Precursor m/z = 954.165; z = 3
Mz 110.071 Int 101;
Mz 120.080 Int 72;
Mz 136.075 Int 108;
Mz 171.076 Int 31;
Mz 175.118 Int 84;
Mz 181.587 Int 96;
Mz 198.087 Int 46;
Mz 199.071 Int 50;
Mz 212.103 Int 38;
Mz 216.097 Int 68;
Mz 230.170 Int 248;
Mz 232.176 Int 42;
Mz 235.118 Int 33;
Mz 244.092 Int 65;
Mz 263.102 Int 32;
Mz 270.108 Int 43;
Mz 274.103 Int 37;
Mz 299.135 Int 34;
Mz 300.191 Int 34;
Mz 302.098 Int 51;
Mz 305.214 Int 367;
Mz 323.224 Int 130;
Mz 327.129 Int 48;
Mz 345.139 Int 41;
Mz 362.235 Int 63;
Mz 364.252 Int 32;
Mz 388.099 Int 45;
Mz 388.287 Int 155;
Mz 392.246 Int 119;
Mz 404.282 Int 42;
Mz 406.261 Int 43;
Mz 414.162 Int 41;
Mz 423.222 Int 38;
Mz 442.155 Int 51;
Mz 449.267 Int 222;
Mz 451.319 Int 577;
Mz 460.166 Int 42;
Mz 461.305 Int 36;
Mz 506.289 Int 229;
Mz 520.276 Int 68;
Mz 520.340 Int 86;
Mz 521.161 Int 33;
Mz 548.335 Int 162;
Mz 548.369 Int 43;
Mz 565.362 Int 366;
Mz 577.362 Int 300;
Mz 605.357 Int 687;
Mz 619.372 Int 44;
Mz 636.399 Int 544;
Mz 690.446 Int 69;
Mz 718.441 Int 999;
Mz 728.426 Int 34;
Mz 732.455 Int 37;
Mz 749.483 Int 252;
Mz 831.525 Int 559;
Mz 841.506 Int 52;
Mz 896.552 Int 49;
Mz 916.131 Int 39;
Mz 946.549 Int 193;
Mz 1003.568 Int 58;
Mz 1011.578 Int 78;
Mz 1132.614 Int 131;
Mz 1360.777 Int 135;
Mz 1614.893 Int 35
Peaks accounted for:
y1 +K[+304.2071]: 451.319
y2 +N: 565.362
y3 +A: 636.399
y4 +L: 749.483
y5 +F: 896.552
y6 +D: 1011.578
b1 +[+304.2071]-S: 392.246
b2 +G: 449.267
b3 +G: 506.289
b4 +V: 605.357
b5 +I: 718.441
b6 +L: 831.525
b7 +N[+0.9840]: 946.549
b8 +G: 1003.568
b9 +E: 1132.614
y2-NH3: 548.335
y3-NH3: 619.372
y4-NH3: 732.455
a1: 364.252
a4: 577.362
a5: 690.446
internal TN-H2O: 198.087
internal TN: 216.097
internal QD: 244.092
internal DF: 263.102
internal GTD: 274.103
internal N[+0.9840]GE: 302.098
internal TQD-H2O: 327.129
internal TQD: 345.139
immonium F: 120.080
cleaved tag: 305.214
Matches:
  [+304.2071]-SGGVILN[+0.9840]GEGTDTNTQDFLANK[+304.2071], 0.99
Calculated monoisotopic mass: 2859.4747 Da | Explained intensity: 75% | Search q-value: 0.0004 | Protein: Dystonin (Dst, Q91ZU6) | Protein positions: 4388-4409 | Precursor neutral mass: 2859.473 Da

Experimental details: Sample source (organism): Mus musculus. The digestion used trypsin. Spectra from Orbitrap Fusion Lumos.